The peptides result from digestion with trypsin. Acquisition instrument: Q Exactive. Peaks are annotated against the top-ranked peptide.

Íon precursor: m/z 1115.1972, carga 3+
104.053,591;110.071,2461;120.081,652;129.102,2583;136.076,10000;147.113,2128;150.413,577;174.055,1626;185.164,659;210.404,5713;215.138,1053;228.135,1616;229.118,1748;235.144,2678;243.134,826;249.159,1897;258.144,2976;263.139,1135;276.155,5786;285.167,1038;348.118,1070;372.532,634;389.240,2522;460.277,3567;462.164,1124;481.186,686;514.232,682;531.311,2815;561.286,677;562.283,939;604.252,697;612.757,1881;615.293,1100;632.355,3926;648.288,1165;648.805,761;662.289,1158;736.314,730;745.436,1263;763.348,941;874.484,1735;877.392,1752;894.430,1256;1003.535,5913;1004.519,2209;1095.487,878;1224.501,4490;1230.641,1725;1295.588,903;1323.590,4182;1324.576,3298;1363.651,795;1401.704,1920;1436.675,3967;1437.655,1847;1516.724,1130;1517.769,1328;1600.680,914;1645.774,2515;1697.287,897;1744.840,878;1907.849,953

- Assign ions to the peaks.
  - 104.053: imm M
- 120.081: imm F
- 129.102: y1-H2O
- 136.076: imm Y
- 147.113: y1
- 215.138: int LT
- 228.135: int NI
- 229.118: int EV
- 235.144: int YV-CO
- 243.134: int IE
- 258.144: y2-H2O
- 263.139: int YV
- 276.155: y2
- 285.167: b2
- 348.118: int W(diox)E
- 389.240: y3
- 460.277: y4
- 531.311: y5
- 561.286: b4
- 604.252: b9-NH3++
- 612.757: b9++
- 615.293: b5-NH3
- 632.355: y6
- 662.289: b10++
- 745.436: y7
- 763.348: b6
- 874.484: y8
- 877.392: b7
- 1003.535: y9
- 1095.487: b8
- 1224.501: b9
- 1230.641: y11
- 1323.590: b10
- 1401.704: y13
- 1436.675: b11
- 1516.724: y14
- 1645.774: y15
- 1744.840: y16

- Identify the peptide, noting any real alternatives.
  QRFEAMNW(diox)EVLYVEDGNNIEELTAAIEK [0.85] / none of these [0.15]

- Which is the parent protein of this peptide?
  Transketolase (tkt, P45694), residues 204 to 231.

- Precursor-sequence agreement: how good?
  The theoretical value, m/z 1115.1978, yields a relative error of -0.5 ppm.